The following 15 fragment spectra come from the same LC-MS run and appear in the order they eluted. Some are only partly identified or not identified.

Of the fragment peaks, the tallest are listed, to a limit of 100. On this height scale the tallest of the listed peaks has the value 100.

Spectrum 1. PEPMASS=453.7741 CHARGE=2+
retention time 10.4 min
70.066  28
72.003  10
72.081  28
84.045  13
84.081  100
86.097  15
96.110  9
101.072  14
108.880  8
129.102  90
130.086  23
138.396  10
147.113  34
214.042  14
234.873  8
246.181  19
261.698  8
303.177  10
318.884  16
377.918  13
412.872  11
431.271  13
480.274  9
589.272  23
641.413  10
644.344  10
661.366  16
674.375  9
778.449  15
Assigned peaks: 147.113 is y1, 246.181 is y2, 778.449 is y7, 661.366 is b6, 129.102 is y1-H2O, 130.086 is y1-NH3, 644.344 is b6-NH3, 72.081 is imm. V, 84.081 is imm. K-NH3, 86.097 is imm. L/I
Sequence: KANLYAVK (99%)

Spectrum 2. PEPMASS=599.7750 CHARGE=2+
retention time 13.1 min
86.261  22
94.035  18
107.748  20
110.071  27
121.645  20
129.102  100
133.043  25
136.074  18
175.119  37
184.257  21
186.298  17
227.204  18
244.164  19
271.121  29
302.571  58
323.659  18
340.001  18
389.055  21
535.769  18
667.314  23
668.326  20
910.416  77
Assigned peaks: 175.119 is y1, 667.314 is y7, 910.416 is y9, 271.121 is b2-H2O, 133.043 is a1, 136.074 is imm. Y
Sequence: C(cam)KGWAYSGGGR (90%)

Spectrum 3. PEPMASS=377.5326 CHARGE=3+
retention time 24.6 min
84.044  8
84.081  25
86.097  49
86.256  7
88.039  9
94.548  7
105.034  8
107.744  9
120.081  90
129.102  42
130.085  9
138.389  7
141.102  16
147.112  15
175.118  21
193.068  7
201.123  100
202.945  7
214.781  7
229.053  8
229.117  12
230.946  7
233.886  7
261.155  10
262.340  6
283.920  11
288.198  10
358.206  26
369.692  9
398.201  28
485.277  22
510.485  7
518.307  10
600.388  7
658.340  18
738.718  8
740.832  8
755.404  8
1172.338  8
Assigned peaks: 147.112 is y1, 261.155 is y2, 358.206 is y3, 755.404 is y7, 229.117 is b2, 129.102 is y1-H2O, 130.085 is y1-NH3, 369.692 is y7-NH3^2, 88.039 is a1, 201.123 is a2, 398.201 is internal-PGKD, 84.081 is imm. K-NH3, 86.097 is imm. L/I, 120.081 is imm. F
Sequence: DLFPGKDPNK (99%)

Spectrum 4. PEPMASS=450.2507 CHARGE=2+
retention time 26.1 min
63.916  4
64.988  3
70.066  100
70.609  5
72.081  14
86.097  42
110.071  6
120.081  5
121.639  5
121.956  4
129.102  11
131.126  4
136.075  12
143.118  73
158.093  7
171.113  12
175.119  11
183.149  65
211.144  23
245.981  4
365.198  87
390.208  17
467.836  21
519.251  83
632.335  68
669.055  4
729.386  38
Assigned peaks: 175.119 is y1, 390.208 is y3, 519.251 is y4, 632.335 is y5, 729.386 is y6, 365.198 is y6^2, 171.113 is b2, 158.093 is y1-NH3, 143.118 is a2, 183.149 is internal-LP-CO, 211.144 is internal-LP, 70.066 is imm. P, 86.097 is imm. L/I
Sequence: GLPLENTR (99%)

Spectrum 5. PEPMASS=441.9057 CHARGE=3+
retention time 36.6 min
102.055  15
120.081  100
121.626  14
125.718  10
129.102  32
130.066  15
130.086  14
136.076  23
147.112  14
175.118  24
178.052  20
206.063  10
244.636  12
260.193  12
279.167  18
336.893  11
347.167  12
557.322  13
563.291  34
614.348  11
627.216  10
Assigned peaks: 147.112 is y1, 260.193 is y2, 557.322 is y5, 279.167 is y5^2, 614.348 is y6, 563.291 is b5, 129.102 is y1-H2O, 130.086 is y1-NH3, 244.636 is b4-H2O^2, 347.167 is b6-NH3^2, 102.055 is imm. E, 120.081 is imm. F
Sequence: RTFTGFGPAEIK (90%)

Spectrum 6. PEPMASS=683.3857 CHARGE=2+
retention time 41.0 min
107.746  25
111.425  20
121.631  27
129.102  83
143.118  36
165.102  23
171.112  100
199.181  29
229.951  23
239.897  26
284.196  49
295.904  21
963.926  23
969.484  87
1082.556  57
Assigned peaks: 969.484 is y8, 1082.556 is y9, 171.112 is b2, 284.196 is b3, 129.102 is y1-H2O, 143.118 is a2
Sequence: VALLSDSYKLEK (90%)

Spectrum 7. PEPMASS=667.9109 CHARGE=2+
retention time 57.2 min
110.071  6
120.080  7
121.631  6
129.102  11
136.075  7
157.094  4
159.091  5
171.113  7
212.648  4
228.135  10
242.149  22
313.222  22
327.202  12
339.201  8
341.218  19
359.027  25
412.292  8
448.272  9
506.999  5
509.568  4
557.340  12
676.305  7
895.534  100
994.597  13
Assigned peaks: 557.340 is y5, 895.534 is y8, 448.272 is y8^2, 994.597 is y9, 171.113 is b2, 242.149 is b3, 341.218 is b4, 313.222 is a4, 228.135 is internal-GAV, 327.202 is internal-GAVV, 339.201 is internal-PLQ
Sequence: LGAVVPLQPITAR (90%)

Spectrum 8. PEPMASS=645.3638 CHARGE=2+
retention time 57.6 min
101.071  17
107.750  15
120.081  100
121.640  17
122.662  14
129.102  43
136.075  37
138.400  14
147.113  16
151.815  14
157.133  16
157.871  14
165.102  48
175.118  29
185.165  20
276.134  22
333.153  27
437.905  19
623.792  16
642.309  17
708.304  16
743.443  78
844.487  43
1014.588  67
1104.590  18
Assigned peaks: 175.118 is y1, 743.443 is y7, 844.487 is y8, 1014.588 is y10, 276.134 is b2, 333.153 is b3, 101.071 is imm. Q, 120.081 is imm. F
Sequence: FQGLTPLGTSLR (90%)

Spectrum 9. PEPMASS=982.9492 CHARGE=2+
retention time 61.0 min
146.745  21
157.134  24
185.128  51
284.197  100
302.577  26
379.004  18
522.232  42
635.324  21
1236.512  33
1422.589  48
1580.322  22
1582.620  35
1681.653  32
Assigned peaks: 522.232 is y5, 635.324 is y6, 1422.589 is y13, 1582.620 is y14, 185.128 is b2, 284.197 is b3, 157.134 is a2
Sequence: ALVVC(cam)GEEDLDEISC(cam)AGK (90%)

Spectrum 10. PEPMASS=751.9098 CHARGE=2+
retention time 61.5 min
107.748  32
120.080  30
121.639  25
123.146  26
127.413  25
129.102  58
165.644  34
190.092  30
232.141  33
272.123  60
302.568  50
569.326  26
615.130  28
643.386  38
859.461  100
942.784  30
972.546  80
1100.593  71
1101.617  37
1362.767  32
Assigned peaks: 232.141 is y2, 643.386 is y7, 859.461 is y9, 972.546 is y10, 272.123 is b3-H2O
Sequence: STTLQISEGLGALGR (90%)

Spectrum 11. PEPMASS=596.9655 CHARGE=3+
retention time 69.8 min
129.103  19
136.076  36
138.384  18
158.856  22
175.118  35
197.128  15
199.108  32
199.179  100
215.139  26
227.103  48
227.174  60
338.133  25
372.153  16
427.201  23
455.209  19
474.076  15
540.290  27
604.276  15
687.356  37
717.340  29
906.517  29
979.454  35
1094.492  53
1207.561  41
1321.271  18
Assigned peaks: 175.118 is y1, 427.201 is y3, 540.290 is y4, 687.356 is y5, 979.454 is y7, 1094.492 is y8, 1207.561 is y9, 717.340 is y11^2, 227.174 is b2, 199.179 is a2, 199.108 is internal-EP-CO, 227.103 is internal-EP, 455.209 is internal-PELD, 136.076 is imm. Y
Sequence: ILEPELDEYFLHDR (99%)

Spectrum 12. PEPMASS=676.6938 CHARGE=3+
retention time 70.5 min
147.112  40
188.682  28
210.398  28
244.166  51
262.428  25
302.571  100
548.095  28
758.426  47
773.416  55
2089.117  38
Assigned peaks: 147.112 is y1, 244.166 is y2, 773.416 is y7, 758.426 is y14^2
Sequence: ADTPQSIVDLSKPFDGLPK (60%)

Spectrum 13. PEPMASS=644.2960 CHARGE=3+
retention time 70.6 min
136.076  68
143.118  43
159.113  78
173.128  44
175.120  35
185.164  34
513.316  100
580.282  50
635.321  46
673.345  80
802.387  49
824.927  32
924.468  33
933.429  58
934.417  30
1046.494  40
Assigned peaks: 175.120 is y1, 513.316 is y4, 673.345 is y5, 802.387 is y6, 933.429 is y7, 159.113 is a2, 136.076 is imm. Y
Sequence: SVYSSTMELMEC(cam)PQIR (90%)

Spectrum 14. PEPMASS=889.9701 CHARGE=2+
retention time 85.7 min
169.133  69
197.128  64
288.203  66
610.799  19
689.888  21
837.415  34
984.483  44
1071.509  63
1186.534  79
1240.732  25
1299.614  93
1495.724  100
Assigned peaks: 288.203 is y2, 837.415 is y7, 984.483 is y8, 1071.509 is y9, 1186.534 is y10, 1299.614 is y11, 1495.724 is y13, 169.133 is internal-PV-CO, 197.128 is internal-PV
Sequence: GLIPVIDSFGFETDLR (90%)

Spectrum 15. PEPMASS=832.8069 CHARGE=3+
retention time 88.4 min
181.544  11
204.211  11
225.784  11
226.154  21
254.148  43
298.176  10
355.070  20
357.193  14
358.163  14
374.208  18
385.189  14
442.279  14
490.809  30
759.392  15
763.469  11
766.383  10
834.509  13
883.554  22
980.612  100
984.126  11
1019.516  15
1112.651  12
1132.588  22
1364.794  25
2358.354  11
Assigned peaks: 883.554 is y9, 442.279 is y9^2, 980.612 is y10, 490.809 is y10^2, 1364.794 is y14, 759.392 is b7, 1019.516 is b9, 1132.588 is b10, 254.148 is internal-PGV, 374.208 is internal-PYL, 385.189 is internal-PGVM
Sequence: VLGQDFVPYLPGVMPPLLTVAAAK (60%)

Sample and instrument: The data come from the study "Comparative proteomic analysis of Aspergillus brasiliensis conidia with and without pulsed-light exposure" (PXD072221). Material from Aspergillus brasiliensis CBS 101740 was analysed. Experimental condition: strain: CBS 101740; material: conidia; treatment: untreated control; dose: 0 J/cm2. Proteolysis: trypsin. Acquisition instrument: Q Exactive HF.